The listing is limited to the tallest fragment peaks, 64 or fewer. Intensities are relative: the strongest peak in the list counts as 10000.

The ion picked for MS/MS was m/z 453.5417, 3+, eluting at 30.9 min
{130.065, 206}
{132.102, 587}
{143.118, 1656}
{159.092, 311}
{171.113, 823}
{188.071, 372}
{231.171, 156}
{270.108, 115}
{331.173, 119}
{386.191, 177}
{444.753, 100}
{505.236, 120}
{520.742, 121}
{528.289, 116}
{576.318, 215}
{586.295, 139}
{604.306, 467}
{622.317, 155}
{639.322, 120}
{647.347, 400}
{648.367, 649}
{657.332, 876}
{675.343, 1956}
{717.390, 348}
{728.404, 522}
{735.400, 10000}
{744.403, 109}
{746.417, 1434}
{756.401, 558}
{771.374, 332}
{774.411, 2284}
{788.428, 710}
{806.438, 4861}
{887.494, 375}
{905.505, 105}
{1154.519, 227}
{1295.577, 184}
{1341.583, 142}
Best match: NEKRQDPGDNW [90%]
Error: +1.6 ppm | Share of listed intensity explained: 4% | Bonds covered: 4 of 10 | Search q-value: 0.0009 | Protein's organism: Homo sapiens
What each peak is:
m/z 771.37: b6
m/z 159.09: W immonium
m/z 1154.52: b10
m/z 386.19: b6²⁺
m/z 520.74: b9²⁺
m/z 639.32: b5-NH3
m/z 528.29: b4
Further peaks fit a co-eluting peptide: VASSRSSVL (2+, m/z 453.26): y1 132.10, b2 171.11, y2 231.17, y6 648.37, b7 675.34, y7 735.40, b8 774.41, y8 806.44

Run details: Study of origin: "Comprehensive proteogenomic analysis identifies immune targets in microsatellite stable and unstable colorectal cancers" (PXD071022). The sample analysed here came from Homo sapiens. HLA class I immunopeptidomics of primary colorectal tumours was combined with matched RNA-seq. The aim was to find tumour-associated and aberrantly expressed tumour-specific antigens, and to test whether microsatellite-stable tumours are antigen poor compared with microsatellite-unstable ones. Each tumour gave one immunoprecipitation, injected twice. Recorded for this sample: material: primary tumor tissue (large intestine); clinical group: colorectal adenocarcinoma; extract: HLA class I peptides (W6/32 immunoprecipitation). Digestion: none; peptides measured without protease treatment. Run on Orbitrap Ascend.